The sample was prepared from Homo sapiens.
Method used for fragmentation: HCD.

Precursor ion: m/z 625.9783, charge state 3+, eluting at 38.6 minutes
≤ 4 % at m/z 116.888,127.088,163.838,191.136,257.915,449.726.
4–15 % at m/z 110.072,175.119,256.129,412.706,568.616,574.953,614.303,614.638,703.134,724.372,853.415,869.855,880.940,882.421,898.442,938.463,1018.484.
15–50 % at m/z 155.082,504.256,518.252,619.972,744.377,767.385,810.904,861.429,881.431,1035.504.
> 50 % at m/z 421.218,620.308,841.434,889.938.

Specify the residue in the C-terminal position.
That is arginine (R).

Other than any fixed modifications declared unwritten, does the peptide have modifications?
No reportable modification.

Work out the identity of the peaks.
175.119: y1 +R | 744.377: y6 | 841.434: y7 +P | 421.218: y7++ | 767.385: y13++ | 810.904: y14++ +S | 861.429: y15++ +T | 889.938: y16++ +G | 155.082: b2 +PG | 256.129: b3 +T | 898.442: b9 | 449.726: b9++ | 1035.504: b10 +H | 518.252: b10++ | 412.706: y7-NH3++ | 880.940: y16-H2O++ | 881.431: y16-NH3++ | 1018.484: b10-NH3 | 127.088: a2 | 619.972: p-H2O+++ | 620.308: p-NH3+++ | 938.463: p++ | 110.072: Imm-H

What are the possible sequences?
PGTSSSRPQHPGQQQQR, very strong

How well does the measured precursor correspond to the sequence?
Calculated m/z 625.9771 implies an error of +1.9 ppm.

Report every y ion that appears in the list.
y1, y6, y7, y13, y14, y15 and y16.